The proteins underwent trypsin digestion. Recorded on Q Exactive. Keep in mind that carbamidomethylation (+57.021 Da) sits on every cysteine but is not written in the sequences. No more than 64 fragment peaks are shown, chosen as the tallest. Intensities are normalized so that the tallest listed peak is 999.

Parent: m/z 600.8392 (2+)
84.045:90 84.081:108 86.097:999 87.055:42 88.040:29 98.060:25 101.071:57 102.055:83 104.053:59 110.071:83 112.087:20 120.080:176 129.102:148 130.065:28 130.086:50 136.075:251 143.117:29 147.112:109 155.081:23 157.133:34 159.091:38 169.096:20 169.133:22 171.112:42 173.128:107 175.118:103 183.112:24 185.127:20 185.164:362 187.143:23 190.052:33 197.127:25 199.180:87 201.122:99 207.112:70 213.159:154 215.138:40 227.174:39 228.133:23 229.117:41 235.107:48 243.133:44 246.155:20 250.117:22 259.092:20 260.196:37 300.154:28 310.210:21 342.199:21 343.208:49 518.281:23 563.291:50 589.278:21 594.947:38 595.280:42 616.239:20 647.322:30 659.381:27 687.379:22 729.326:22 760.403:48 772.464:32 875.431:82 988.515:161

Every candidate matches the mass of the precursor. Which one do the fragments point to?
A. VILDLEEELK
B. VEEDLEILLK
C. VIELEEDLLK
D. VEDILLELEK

Answer: A (VILDLEEELK).

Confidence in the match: 99%
Fragment ions: [(147.112, "y1"), (260.196, "y2"), (518.281, "y4"), (647.322, "y5"), (760.403, "y6"), (875.431, "y7"), (988.515, "y8"), (213.159, "b2"), (129.102, "y1-H2O"), (130.086, "y1-NH3"), (185.164, "a2"), (199.180, "IL-CO internal"), (201.122, "LD-CO internal"), (215.138, "LE-CO internal"), (227.174, "IL internal"), (229.117, "LD internal"), (243.133, "LE internal"), (259.092, "EE internal"), (342.199, "ILD internal"), (84.045, "immonium E-H2O"), (84.081, "immonium K-NH3"), (86.097, "immonium L/I"), (88.040, "immonium D"), (102.055, "immonium E")]